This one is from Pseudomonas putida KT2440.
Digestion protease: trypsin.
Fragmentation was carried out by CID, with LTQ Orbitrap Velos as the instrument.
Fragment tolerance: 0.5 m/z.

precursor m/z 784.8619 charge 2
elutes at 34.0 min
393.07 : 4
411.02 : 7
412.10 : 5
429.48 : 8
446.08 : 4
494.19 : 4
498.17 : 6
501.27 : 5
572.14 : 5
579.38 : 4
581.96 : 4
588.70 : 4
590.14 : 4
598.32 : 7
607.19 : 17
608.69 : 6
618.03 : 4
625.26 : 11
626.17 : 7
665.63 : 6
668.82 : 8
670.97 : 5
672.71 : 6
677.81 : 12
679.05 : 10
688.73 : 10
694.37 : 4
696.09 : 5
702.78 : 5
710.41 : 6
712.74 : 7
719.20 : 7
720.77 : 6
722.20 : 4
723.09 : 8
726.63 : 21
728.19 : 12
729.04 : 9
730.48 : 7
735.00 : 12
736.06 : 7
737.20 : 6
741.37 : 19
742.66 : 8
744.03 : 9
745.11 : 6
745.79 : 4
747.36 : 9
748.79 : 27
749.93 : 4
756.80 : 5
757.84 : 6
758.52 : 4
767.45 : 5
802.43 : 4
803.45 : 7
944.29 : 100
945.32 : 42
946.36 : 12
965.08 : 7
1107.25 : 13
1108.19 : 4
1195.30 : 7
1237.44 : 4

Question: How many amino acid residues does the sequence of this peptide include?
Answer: 13 amino acid residues.

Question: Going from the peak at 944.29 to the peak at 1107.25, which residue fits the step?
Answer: Observed 162.96, residue mass 163.06, matched to tyrosine (Y).

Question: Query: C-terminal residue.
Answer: It is lysine (K).

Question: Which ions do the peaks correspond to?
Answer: 719.20 y6 | 944.29 y8 +PQ | 1107.25 y9 +Y | 677.81 y11++ +C(cam)S | 728.19 y12++ +T | 625.26 b5 | 722.20 b6 +P | 668.82 y11-H2O++ | 607.19 b5-H2O | 945.32 y8 isotope | 1108.19 y9 isotope

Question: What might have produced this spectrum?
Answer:
* ITC(cam)SYPQDQTVEK (0.99)

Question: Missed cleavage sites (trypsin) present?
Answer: Zero missed sites.

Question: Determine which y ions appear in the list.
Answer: y6, y8, y9, y11 and y12.

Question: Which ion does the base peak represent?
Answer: m/z 944.29: y8, the last 8 residues (PQDQTVEK), charge 1+.